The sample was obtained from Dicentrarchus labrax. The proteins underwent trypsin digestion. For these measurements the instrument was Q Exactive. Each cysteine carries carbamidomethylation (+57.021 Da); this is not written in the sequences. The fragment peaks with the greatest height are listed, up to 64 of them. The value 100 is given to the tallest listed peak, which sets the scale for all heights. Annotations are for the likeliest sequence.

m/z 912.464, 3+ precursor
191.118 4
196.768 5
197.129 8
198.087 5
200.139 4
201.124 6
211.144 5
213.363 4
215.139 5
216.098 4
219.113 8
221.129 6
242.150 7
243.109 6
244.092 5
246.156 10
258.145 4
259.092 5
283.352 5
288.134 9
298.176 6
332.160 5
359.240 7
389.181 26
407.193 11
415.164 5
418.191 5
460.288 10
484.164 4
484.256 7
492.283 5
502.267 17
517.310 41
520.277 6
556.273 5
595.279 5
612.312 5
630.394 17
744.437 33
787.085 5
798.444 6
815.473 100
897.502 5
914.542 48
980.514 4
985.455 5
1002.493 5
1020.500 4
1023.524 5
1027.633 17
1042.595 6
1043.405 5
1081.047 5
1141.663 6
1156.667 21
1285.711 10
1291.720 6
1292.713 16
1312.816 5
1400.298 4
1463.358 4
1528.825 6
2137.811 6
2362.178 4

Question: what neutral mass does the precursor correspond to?
(m/z − 1.00728) × 3 = 2734.370 Da.

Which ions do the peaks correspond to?
| m/z | ion |
|---|---|
| 815.473 | y8 |
| 914.542 | y9 |
| 517.310 | y5 |
| 744.437 | y7 |
| 389.181 | b4-H2O |
| 1156.667 | y11 |
| 630.394 | y6 |
| 1027.633 | y10 |
| 502.267 | b5-H2O |
| 407.193 | b4 |
| 246.156 | y2 |
| 460.288 | y4 |
| 1285.711 | y12 |
| 288.134 | b3-H2O |
| 197.129 | TI-H2O internal |
| 242.150 | IQ internal |
| 359.240 | y3 |
| 243.109 | NQ internal |
| 798.444 | y8-NH3 |
| 520.277 | b5 |
| 1002.493 | b10-H2O |
| 259.092 | EE internal |
| 215.139 | TI internal |
| 244.092 | QD internal |
| 492.283 | a5 |
| 1020.500 | b10 |
| 258.145 | TGV internal |
| 216.098 | QD-CO internal |

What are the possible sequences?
{"GTFTIQDTGVGMNQEELVANLGTIAR": "secure"}